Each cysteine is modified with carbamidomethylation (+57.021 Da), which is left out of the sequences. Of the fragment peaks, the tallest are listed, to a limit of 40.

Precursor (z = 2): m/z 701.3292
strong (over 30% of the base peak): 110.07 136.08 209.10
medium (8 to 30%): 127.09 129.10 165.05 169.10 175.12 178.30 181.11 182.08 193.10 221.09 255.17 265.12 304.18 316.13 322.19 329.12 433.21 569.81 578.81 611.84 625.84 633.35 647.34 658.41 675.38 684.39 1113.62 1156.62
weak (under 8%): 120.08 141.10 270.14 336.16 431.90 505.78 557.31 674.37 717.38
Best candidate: GYEEVYDATLNK, possible, 60% or none of these, possible, 40%
Observed mass: 1400.644 Da
Fragment ions:
| m/z | ion |
|---|---|
| 221.09 | b2 |
| 129.10 | y1-H2O |
| 193.10 | a2 |
| 136.08 | immonium Y |

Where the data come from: In terms of species, the sample is from Scylla paramamosain. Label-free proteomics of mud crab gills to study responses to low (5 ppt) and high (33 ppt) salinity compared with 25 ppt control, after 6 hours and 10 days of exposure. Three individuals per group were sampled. The protease here was trypsin. Mass spectrometer: Orbitrap Fusion Lumos. Fragmentation method: HCD.